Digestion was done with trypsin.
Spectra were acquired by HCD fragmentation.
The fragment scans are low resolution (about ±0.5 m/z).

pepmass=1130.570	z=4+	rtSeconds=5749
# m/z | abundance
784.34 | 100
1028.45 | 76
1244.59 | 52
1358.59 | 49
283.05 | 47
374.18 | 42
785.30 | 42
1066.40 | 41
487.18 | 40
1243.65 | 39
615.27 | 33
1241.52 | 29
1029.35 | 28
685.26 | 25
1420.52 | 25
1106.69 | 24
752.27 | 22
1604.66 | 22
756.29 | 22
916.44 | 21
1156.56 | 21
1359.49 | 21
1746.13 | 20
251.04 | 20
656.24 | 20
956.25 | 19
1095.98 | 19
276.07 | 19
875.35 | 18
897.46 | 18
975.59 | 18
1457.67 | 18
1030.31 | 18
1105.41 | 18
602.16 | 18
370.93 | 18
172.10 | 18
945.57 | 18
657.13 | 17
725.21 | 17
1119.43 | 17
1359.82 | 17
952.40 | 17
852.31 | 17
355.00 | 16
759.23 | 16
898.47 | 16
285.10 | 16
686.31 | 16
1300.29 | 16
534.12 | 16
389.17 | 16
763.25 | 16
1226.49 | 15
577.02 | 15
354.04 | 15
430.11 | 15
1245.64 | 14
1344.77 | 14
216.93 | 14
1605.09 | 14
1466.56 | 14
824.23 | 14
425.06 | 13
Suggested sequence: LHTDAFVPGQPFELQFLVLENEYQVFVN(deam)SKPIC(cam)QFAHR (confidence 0.85)
Mods: deamidation on N28 and carbamidomethylation on C33; Formula: C210H308N52O58S; Matched intensity: 45%; Backbone bonds with an ion: 14 of 37; Precursor neutral mass: 4518.251 Da
Peak assignments: 251.04 -> b2; 656.24 -> b12++; 685.26 -> b6; 756.29 -> a7; 784.34 -> b7; 785.30 -> b7 M+1; 852.31 -> y14++; 916.44 -> y15++; 1028.45 -> y8; 1029.35 -> y8 M+1; 1066.40 -> b10; 1119.43 -> y18++ or y27+++; 1156.56 -> y9; 1226.49 -> y10-NH3; 1243.65 -> y10; 1344.77 -> b23++; 1358.59 -> y11; 1359.49 -> y11 M+1; 1420.52 -> y23++; 1457.67 -> y12; 1604.66 -> y13; 1605.09 -> y26++; 1746.13 -> b30++